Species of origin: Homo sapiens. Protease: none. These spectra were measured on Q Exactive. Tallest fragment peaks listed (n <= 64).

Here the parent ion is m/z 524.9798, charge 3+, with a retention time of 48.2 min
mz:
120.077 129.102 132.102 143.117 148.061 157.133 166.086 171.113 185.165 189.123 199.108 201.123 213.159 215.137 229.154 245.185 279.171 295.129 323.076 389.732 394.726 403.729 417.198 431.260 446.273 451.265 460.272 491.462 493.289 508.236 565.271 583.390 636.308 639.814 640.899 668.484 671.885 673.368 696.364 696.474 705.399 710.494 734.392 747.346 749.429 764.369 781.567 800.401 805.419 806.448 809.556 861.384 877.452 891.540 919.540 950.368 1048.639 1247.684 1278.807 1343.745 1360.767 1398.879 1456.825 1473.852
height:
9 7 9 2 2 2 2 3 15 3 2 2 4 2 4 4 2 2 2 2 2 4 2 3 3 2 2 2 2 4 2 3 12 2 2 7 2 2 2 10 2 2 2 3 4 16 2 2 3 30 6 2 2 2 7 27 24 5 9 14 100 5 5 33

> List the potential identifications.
{"VIIRTLLQARNFE": "confident"}

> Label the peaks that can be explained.
1360.767,y(11)+
1473.852,y(12)+
764.369,y(6)+
185.165,a(2)+
1343.745,y(11)-NH3+
636.308,y(5)+
696.474,b(6)+
1278.807,b(11)+
668.484,a(6)+
809.556,b(7)+
1456.825,y(12)-NH3+
1247.684,y(10)+
213.159,b(2)+
583.390,b(5)+
747.346,y(6)-NH3+
877.452,y(7)+
671.885,y(11)-H2O++
148.061,y(1)+
565.271,y(4)+
781.567,a(7)+
295.129,y(2)+
215.137,int(TL)